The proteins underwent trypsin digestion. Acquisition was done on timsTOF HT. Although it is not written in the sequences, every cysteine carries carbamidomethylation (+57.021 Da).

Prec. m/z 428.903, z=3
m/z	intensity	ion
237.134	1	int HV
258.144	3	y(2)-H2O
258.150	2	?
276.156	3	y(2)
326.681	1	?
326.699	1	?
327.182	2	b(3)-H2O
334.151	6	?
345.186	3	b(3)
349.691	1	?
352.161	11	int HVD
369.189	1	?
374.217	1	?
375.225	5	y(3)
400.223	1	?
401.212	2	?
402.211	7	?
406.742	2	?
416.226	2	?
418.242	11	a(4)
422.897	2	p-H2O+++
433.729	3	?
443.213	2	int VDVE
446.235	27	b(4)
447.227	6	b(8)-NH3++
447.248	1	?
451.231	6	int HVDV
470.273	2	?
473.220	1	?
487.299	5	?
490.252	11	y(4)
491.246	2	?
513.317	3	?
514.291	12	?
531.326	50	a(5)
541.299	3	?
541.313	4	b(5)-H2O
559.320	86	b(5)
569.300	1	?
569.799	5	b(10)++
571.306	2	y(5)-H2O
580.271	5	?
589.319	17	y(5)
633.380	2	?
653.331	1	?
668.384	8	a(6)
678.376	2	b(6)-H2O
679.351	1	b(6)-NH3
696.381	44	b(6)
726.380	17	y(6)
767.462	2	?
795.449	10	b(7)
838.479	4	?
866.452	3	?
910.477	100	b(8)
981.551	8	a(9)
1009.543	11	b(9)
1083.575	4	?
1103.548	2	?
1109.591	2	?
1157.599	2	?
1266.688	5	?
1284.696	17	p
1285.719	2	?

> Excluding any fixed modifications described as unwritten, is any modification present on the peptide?
No, there is none to report.

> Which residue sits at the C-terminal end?
Lysine, i.e. K.

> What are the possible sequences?
RTSTIHVDVEK
Reliability: very high

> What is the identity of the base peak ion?
For m/z 910.477, the assignment is b(8): the first 8 residues (RTSTIHVD), charge 1+.

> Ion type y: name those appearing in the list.
y2, y3, y4, y5 and y6.

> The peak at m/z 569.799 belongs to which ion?
You are looking at b(10)++ at m/z 569.799, which corresponds to the first 10 residues (RTSTIHVDVE), charge 2+.

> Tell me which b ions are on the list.
b3, b4, b5, b6, b7, b8, b9 and b10.